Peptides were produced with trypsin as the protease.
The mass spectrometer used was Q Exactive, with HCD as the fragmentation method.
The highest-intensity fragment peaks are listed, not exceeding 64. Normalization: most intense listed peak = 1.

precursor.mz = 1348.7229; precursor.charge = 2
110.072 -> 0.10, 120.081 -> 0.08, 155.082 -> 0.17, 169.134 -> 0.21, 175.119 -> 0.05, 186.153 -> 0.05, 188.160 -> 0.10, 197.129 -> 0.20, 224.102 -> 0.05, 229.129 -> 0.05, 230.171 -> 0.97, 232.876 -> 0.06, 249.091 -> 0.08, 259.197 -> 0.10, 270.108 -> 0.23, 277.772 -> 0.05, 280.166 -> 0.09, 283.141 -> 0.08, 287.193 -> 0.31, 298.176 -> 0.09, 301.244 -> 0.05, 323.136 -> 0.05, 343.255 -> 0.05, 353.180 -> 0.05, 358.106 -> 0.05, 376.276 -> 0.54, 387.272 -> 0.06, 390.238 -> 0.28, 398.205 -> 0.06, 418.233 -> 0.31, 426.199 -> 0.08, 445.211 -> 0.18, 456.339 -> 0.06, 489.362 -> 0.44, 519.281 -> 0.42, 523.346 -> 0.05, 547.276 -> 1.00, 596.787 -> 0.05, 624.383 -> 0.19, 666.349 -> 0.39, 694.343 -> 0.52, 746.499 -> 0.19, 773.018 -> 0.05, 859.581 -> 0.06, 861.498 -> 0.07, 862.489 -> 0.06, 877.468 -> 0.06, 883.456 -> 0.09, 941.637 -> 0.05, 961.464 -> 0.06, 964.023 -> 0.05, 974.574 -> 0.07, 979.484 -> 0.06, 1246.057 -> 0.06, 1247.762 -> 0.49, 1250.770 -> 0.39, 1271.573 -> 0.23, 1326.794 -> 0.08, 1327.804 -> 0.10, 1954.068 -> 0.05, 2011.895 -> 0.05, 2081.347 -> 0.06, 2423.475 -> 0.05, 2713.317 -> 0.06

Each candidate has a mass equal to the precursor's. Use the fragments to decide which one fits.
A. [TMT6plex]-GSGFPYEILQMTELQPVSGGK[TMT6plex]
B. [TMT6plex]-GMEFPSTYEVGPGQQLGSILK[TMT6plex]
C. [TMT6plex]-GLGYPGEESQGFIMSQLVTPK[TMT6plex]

Answer: B, [TMT6plex]-GMEFPSTYEVGPGQQLGSILK[TMT6plex].

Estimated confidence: very high
Interpreted peaks: 120.081 (imm. F), 155.082 (int. GP), 230.171 (cleaved tag), 259.197 (a1), 283.141 (int. PGQ), 287.193 (b1), 376.276 (y1), 390.238 (a2), 418.233 (b2), 489.362 (y2), 519.281 (a3), 547.276 (b3), 666.349 (a4), 694.343 (b4), 746.499 (y5), 859.581 (y6), 961.464 (b7-18), 979.484 (b7), 1271.573 (b9), 1326.794 (y11), 1327.804 (y11 iso1)